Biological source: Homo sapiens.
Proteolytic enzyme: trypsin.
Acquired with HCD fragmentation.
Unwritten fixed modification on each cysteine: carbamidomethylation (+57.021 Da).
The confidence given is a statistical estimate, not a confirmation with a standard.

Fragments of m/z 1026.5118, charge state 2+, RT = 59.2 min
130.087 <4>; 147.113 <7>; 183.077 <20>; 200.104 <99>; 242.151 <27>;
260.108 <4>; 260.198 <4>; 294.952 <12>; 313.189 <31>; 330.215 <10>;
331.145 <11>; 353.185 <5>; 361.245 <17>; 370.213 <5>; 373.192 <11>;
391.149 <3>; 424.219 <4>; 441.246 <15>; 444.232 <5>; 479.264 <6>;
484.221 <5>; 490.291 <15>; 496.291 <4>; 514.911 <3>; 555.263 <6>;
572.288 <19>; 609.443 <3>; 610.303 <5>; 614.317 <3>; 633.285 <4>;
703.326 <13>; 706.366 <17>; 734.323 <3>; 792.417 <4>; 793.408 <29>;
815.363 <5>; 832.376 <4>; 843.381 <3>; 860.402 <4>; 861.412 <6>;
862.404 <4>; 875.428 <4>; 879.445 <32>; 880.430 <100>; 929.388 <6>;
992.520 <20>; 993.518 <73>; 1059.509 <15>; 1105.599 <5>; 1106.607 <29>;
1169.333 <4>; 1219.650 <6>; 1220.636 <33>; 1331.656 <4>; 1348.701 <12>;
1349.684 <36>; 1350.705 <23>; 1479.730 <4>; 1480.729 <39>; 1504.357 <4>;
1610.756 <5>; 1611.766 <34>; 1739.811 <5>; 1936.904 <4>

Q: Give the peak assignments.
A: {"130.09": "y1-NH3", "147.11": "y1", "183.08": "b2-NH3", "200.10": "b2", "242.15": "QL internal", "260.11": "QM internal", "260.20": "y2", "313.19": "b3", "361.25": "y3", "370.21": "QLQ internal", "373.19": "LQM internal", "391.15": "QMM internal", "424.22": "b4-NH3", "441.25": "b4", "490.29": "y4", "555.26": "b5-NH3", "572.29": "b5", "703.33": "b6", "706.37": "y6", "793.41": "y7", "832.38": "b7", "861.41": "y15-H2O²⁺", "880.43": "y8", "929.39": "b8-NH3", "993.52": "y9", "1059.51": "b9", "1106.61": "y10", "1220.64": "y11", "1331.66": "y12-H2O", "1349.68": "y12", "1480.73": "y13", "1611.77": "y14", "1739.81": "y15"}

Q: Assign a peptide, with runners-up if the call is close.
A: AQLQMMENLISSSQ(deam)ETIK
Confidence: 0.99

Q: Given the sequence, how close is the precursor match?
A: The m/z should be 1026.5030 in theory, so the error is +8.6 ppm.

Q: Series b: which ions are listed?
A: b2, b3, b4, b5, b6, b7 and b9.